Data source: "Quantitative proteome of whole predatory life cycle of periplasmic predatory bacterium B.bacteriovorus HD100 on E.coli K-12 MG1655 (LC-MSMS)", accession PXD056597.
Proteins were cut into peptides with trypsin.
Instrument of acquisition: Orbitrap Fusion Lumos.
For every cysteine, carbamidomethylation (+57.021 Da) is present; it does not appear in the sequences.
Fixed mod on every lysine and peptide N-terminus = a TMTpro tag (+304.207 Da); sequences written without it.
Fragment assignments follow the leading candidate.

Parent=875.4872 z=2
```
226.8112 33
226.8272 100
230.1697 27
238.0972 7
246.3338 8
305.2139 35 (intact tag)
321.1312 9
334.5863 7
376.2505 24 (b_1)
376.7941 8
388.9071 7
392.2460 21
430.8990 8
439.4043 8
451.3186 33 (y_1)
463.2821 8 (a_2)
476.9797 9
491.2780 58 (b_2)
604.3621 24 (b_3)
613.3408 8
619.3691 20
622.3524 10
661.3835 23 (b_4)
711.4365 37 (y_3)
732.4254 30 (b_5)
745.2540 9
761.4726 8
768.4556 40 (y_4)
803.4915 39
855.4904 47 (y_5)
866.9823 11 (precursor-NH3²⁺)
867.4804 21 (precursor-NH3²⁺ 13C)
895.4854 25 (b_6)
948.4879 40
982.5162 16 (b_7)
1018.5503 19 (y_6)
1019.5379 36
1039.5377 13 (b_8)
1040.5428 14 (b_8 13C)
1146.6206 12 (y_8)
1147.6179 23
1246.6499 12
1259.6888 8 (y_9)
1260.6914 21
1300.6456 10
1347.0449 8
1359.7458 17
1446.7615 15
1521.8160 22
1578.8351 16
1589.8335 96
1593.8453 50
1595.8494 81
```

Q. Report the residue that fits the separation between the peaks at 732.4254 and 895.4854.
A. Difference 163.0600, in line with tyrosine (Y) (residue mass 163.0633).

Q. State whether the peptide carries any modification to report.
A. No, there is none to report.

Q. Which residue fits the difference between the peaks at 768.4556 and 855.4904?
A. The step is 87.0348; serine (S) has residue mass 87.0320 and matches it.

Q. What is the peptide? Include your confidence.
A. ADLGAYSGPYK [confident]

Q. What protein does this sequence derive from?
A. ABC-type dipeptide/oligopeptide/nickel transport systems (oppA, Q6MLN5), residues 174 to 184.

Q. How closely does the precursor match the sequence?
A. Taking 875.4870 as the calculated m/z, the error equals +0.2 ppm.

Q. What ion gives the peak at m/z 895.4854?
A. m/z 895.4854 represents b_6, namely the first 6 residues (ADLGAY), charge 1+.